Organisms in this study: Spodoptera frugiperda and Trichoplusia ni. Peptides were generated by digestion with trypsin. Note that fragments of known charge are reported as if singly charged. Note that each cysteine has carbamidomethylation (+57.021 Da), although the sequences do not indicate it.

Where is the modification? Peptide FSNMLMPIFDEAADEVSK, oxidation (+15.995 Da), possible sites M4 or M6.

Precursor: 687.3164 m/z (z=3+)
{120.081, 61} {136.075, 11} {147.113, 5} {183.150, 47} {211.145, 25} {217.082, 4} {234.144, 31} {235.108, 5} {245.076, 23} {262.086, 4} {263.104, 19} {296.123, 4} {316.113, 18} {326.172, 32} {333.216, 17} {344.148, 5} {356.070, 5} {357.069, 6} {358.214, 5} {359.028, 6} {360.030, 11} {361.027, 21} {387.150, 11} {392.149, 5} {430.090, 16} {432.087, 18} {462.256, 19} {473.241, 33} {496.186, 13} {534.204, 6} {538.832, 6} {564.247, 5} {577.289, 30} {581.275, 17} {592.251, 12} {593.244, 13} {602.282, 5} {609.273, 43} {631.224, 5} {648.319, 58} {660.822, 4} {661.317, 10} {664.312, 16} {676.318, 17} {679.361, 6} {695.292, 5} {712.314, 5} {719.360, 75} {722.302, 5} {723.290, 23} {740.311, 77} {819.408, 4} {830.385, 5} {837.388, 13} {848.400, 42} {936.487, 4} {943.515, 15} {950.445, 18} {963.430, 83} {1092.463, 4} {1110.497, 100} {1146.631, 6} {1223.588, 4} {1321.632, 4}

Take b4+ at 496.186 and b5+ at 609.273: this evidence fits M4 and not M6. The peptide is FSNM[Oxidation]LMPIFDEAADEVSK, with the modification on M4.

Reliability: high
Assignments:
| m/z | ion |
|---|---|
| 1110.497 | y10+ |
| 963.430 | y9+ |
| 740.311 | b6+ |
| 719.360 | y7+ |
| 120.081 | Imm-F |
| 648.319 | y6+ |
| 183.150 | int. PI-CO |
| 609.273 | b5+ |
| 848.400 | y8+ |
| 473.241 | int. PIFD |
| 234.144 | y2+ |
| 577.289 | y5+ |
| 211.145 | int. PI |
| 723.290 | b6-NH3+ |
| 245.076 | int. DE |
| 462.256 | y4+ |
| 263.104 | int. FD |
| 316.113 | int. DEA |
| 950.445 | b8+ |
| 676.318 | b6-CH4SO+ |
| 333.216 | y3+ |
| 581.275 | a5+ |
| 496.186 | b4+ |
| 592.251 | b5-NH3+ |
| 387.150 | int. DEAA |
| 830.385 | y8-H2O+ |
| 235.108 | b2+ |
| 392.149 | int. FDE |
| 602.282 | int. PIFDE |
| 358.214 | int. PIF |
| 722.302 | b6-H2O+ |
| 344.148 | int. DEV |
| 712.314 | a6+ |
| 147.113 | y1+ |
| 660.822 | y12++ |
| 1223.588 | y11+ |
| 217.082 | int. DE-CO |
| 262.086 | int. NM[Oxidation] |